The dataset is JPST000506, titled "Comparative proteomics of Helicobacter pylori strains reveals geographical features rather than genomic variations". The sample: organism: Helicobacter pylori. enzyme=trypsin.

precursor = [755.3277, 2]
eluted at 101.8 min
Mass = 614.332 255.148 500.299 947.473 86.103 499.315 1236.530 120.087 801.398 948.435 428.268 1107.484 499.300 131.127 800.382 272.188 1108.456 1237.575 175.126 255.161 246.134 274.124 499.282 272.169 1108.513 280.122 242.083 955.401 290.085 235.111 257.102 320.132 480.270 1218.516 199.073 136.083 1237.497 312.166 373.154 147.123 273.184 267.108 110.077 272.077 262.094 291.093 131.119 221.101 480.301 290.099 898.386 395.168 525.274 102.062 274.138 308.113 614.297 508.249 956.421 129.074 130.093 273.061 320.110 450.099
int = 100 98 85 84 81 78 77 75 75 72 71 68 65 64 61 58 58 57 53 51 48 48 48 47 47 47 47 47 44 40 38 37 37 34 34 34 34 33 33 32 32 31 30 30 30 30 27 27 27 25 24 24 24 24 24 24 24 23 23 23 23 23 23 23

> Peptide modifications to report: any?
Yes, carbamidomethylation on C2 and carbamidomethylation on C4.

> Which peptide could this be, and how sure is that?
LC[+57.0215]EC[+57.0215]FWDAGVPR - 99%

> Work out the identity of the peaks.
175.126 y_1
272.169 y_2
428.268 y_4
499.300 y_5
614.332 y_6
800.382 y_7
947.473 y_8
1107.484 y_9
1236.530 y_10
274.124 b_2
255.148 y_2-NH3
1218.516 y_10-H2O
246.134 a_2
373.154 internal-WDA

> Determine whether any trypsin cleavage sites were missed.
Count: 0.

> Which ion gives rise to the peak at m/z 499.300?
Identity of m/z 499.300: y_5 - the last 5 residues (AGVPR), charge 1+.

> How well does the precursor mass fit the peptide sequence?
The theoretical m/z is 755.3343, which gives an error of -8.7 ppm.

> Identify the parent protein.
L-glutamate gamma-semialdehyde dehydrogenase (F7218_02085, A0A7K1NZN3, Helicobacter pylori), residues 679 to 690 (not unique: other genes encoding it, 38).